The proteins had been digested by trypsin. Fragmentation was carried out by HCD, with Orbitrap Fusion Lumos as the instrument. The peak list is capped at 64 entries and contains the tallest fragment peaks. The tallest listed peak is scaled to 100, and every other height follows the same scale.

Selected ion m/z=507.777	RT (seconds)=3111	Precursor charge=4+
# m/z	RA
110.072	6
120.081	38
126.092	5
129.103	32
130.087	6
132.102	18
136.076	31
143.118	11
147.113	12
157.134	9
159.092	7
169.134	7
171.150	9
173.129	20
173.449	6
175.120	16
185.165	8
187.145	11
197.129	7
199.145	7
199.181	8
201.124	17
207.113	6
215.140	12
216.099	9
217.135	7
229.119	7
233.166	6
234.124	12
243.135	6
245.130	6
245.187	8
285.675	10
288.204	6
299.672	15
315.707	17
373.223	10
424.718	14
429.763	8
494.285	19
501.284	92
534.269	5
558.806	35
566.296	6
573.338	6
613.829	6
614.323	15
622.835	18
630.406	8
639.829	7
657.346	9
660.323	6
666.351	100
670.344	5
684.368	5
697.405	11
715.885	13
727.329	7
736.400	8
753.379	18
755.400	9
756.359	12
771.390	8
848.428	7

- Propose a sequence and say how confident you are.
  GAKPFPVSQEEIDSVLRR [high]

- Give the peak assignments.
  - y1 +R, 175.120
- y5, 630.406
- y5++, 315.707
- y6++ +D, 373.223
- y7++ +I, 429.763
- y8++ +E, 494.285
- y9++ +E, 558.806
- y10++ +Q, 622.835
- y11++ +S, 666.351
- y12++ +V, 715.885
- b5, 501.284
- b6++ +P, 299.672
- b7 +V, 697.405
- y10-H2O++, 613.829
- y10-NH3++, 614.323
- y11-H2O++, 657.346
- y13-H2O++, 755.400
- int. PV-CO, 169.134
- int. PV, 197.129
- int. ID-CO, 201.124
- int. EI-CO, 215.140
- int. SQ, 216.099
- int. PF-CO, 217.135
- int. ID, 229.119
- int. EI, 243.135
- int. PF, 245.130
- imm. F, 120.081